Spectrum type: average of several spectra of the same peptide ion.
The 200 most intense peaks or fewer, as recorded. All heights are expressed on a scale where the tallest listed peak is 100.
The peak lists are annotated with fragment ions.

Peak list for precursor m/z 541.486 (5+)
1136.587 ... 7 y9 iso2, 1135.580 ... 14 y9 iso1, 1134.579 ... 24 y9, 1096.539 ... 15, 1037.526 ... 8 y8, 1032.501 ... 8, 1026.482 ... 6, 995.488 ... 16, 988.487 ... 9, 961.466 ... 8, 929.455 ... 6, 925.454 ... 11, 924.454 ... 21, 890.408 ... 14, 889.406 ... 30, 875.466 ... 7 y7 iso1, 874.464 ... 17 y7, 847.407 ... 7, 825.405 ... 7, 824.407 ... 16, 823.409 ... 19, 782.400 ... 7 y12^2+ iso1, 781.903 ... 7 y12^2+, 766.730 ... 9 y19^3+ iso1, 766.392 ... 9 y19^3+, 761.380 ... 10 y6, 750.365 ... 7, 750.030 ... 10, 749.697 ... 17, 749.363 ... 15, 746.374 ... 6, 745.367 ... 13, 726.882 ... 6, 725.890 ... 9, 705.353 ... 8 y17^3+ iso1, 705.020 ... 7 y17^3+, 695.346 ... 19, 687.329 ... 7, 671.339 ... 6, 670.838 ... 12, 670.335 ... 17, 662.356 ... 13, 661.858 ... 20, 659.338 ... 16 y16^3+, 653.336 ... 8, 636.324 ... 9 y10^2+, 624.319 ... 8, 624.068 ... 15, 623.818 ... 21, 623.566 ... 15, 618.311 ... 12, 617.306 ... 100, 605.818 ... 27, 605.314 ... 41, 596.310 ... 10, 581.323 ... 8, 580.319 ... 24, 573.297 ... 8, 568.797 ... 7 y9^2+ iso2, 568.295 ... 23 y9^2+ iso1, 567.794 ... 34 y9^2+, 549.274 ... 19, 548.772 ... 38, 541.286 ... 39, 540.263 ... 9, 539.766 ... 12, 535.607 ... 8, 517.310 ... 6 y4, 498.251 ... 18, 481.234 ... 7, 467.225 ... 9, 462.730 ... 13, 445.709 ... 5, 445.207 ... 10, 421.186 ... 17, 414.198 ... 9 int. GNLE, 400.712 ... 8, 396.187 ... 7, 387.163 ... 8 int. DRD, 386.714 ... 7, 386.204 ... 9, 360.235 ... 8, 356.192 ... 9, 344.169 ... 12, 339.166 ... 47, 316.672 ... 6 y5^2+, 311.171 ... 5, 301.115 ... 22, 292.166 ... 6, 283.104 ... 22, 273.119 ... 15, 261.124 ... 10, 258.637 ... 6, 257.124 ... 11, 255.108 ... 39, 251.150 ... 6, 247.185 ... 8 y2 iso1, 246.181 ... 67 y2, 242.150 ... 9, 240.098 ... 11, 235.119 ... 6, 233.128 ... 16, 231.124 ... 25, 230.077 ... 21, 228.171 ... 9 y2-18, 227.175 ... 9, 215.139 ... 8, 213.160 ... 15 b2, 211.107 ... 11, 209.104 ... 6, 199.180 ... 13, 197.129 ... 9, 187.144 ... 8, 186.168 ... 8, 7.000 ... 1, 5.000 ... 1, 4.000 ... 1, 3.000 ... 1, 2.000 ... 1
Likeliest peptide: VIGHLAHGNLEYKHPYLEDRDVK
Probability correct: 99%
Elemental formula: C122H187N35O35
Theoretical neutral mass: 2702.3929 Da
Protein's organism: Escherichia coli

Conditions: Taxon: Escherichia coli. Fragmented by HCD.